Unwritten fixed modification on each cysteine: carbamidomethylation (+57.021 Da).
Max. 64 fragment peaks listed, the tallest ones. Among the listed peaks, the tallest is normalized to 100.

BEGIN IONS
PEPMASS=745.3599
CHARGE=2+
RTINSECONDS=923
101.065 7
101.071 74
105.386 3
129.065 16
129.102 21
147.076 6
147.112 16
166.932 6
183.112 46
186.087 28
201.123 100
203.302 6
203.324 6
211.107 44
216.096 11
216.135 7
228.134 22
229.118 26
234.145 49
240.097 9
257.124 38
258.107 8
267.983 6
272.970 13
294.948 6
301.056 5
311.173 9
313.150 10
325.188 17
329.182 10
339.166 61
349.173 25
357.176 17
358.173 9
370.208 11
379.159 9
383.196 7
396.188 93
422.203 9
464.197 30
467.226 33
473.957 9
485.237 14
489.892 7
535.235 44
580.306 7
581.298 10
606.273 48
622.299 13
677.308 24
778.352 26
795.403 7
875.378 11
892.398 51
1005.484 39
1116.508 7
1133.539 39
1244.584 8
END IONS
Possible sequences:
- EVQGALNTAAADDSK (99%)
Formula: C60H100N18O26
Calculated mass: 1488.7056 Da
Error: -0.2 ppm
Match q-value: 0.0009
Neutral mass: 1488.705 Da
Order not shown by the fragments: E1-V2, G4-A5
Fragment assignments:
m/z 101.071: Imm-Q
m/z 129.065: internal-GA
m/z 129.102: y(1)-H2O
m/z 147.112: y(1)
m/z 186.087: internal-QG
m/z 201.123: a(2)
m/z 211.107: b(2)-H2O
m/z 216.096: internal-NT
m/z 216.135: y(2)-H2O
m/z 228.134: internal-VQ
m/z 229.118: b(2)
m/z 234.145: y(2)
m/z 257.124: internal-QGA
m/z 258.107: internal-AAD
m/z 329.182: a(3)
m/z 339.166: b(3)-H2O
m/z 349.173: y(3)
m/z 357.176: b(3)
m/z 358.173: internal-NTAA
m/z 370.208: internal-QGAL
m/z 396.188: b(4)-H2O
m/z 464.197: y(4)
m/z 467.226: b(5)-H2O
m/z 485.237: b(5)
m/z 535.235: y(5)
m/z 580.306: b(6)-H2O
m/z 581.298: b(6)-NH3
m/z 606.273: y(6)
m/z 622.299: y(13)-H2O++
m/z 677.308: y(7)
m/z 778.352: y(8)
m/z 795.403: b(8)-H2O
m/z 875.378: y(9)-NH3
m/z 892.398: y(9)
m/z 1005.484: y(10)
m/z 1116.508: y(12)-NH3
m/z 1133.539: y(12)
m/z 1244.584: y(13)-NH3

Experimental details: Species of origin: Xenopus laevis. Sample details: material: egg extract replicating chromatin; fraction: band 08. Peptides were produced with trypsin as the protease. The mass spectrometer used for acquisition was Orbitrap Fusion Lumos.